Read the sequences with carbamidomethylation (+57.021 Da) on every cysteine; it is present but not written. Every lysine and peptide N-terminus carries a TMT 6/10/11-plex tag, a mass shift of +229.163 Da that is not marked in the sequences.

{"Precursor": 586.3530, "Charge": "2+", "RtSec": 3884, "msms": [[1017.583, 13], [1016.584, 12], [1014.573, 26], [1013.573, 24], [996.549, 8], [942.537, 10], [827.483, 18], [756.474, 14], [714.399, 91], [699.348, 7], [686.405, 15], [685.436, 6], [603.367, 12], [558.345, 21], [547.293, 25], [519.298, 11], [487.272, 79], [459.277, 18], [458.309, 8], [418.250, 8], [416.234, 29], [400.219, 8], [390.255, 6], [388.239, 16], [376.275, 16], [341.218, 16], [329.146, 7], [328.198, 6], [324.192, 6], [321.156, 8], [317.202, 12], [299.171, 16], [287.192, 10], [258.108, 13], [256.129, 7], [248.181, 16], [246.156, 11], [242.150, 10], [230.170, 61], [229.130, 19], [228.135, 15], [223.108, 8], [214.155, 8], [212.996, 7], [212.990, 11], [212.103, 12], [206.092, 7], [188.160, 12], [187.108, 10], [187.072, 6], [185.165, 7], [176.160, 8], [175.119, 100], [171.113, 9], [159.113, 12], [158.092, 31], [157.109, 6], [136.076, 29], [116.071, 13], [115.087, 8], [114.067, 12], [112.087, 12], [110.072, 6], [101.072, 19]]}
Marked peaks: {"y1 +R": 175.119, "y2 +A": 246.156, "y4 +LV": 458.309, "y6 +VQ": 685.436, "y7 +A": 756.474, "b1 +G": 287.192, "b2 +E": 416.234, "b3 +A": 487.272, "b5 +VQ": 714.399, "b6 +L": 827.483, "y1-H2O": 157.109, "y1-NH3": 158.092, "y2-NH3": 229.130, "y3-NH3": 328.198, "a2": 388.239, "a3": 459.277, "a5": 686.405, "int(AV)": 171.113, "int(QL-CO)": 214.155, "int(VQ)": 228.135, "int(QL)": 242.150, "int(AVQ)": 299.171, "int(VQL)": 341.218, "imm(Q)": 101.072, "imm(R-NH3)": 112.087, "cleaved tag": 230.170}
Assignment: GEAVQLVAR (99%)
Modifications: only the fixed ones; Calculated mass: 1170.6924 Da; Mass error: -0.8 ppm; Share of listed intensity explained: 59%; Bond coverage: 7 of 8; Protein's organism: Drosophila melanogaster; Observed mass: 1170.691 Da; Order not shown by the fragments: V4-Q5

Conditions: Source species: Drosophila melanogaster. The sample: material: whole embryos; time: 3-5 h after egg laying (post-MZT); extract: iPOND streptavidin pull-down of EdU-labelled nascent chromatin; multiplexed conditions: EdU pulse and thymidine chase replicates. Proteins were proteolysed with trypsin. Ion dissociation was performed by HCD.